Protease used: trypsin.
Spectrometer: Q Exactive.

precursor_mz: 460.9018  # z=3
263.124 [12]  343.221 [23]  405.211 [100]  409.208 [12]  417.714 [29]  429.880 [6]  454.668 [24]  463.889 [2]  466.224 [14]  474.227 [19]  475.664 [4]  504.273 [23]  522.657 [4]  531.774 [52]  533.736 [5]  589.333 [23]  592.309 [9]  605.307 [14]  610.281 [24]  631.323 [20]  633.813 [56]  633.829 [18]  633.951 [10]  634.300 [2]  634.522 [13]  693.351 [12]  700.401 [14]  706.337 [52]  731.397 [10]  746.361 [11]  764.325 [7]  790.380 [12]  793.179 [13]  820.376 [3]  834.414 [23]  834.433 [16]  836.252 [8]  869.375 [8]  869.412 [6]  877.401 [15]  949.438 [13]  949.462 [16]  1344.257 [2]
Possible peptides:
- GGGFLDKDSVTER (0.99)
Matched intensity: 54% | Bonds covered: 9 of 12 | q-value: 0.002 | Protein: Acyl carrier protein (CHLRE_16g673109v5, Q6UKY4) | Taxon: Chlamydomonas reinhardtii | Precursor neutral mass: 1379.684 Da | Cleavage: one end was not made by the enzyme | Residues whose order the peaks leave open: T11-R13
Ions assigned:
y3	405.211
y7-NH3++	409.208
y7++	417.714
y8-H2O++	466.224
y4	504.273
y9++	531.774
y10++	605.307
y11++	633.813
y6	706.337
b8	790.380
y7	834.433
b9	877.401
y8	949.462